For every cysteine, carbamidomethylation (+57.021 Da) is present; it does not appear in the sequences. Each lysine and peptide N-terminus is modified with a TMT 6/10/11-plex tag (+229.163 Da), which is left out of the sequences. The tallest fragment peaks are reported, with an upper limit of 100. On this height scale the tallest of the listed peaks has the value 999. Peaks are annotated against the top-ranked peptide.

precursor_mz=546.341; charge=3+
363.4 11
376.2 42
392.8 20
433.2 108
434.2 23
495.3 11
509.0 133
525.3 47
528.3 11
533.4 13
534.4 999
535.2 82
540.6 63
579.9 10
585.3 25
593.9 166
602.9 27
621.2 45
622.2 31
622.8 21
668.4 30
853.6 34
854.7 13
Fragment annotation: 376.2 is y1, 433.2 is y2, 534.4 is y3, 621.2 is y4, 392.8 is y5^2+, 668.4 is b4, 853.6 is b6, 509.0 is b7^2+, 602.9 is b9^2+, 593.9 is b9-H2O^2+, 434.2 is y2 13C, 535.2 is y3 13C, 854.7 is b6 13C
Best candidate: ILLVGQYSTGK (70%); alternatively HEKIHTGK (30%)

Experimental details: The sample under study is from Homo sapiens. Recorded for this sample: material: cells (streptavidin-enriched proximity-labeled proteins); genotype: doxycycline-inducible AT1R-APEX overexpression; extract: biotin-streptavidin enrichment; method: TMT multiplexed labeling, Orbitrap. Peptides were generated by digestion with trypsin. The method of fragmentation was CID. The fragment scans are low resolution (about ±0.5 m/z).